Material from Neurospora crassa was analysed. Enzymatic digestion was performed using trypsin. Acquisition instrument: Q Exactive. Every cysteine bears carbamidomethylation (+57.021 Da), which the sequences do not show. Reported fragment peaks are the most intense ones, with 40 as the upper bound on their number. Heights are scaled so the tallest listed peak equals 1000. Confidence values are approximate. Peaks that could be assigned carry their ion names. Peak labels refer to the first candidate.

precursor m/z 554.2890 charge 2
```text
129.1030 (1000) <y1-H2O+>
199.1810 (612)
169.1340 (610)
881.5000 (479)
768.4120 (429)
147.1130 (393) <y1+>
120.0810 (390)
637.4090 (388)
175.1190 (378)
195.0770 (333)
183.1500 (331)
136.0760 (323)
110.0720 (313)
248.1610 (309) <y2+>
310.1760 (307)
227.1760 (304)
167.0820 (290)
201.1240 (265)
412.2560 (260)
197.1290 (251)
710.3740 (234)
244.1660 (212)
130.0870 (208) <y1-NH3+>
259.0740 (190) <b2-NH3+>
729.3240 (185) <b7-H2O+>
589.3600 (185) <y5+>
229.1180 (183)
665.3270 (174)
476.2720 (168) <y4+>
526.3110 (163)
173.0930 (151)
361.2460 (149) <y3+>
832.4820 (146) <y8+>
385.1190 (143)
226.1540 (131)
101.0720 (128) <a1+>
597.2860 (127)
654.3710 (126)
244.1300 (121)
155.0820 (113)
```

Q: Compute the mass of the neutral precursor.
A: 1106.563 Da, from (m/z − 1.00728) × 2.

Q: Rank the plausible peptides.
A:
#1 QM(ox)SGVIDITK, 0.99

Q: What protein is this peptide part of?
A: ATP synthase subunit 4, mitochondrial (atp-3, Q7SE71), residues 145 to 154.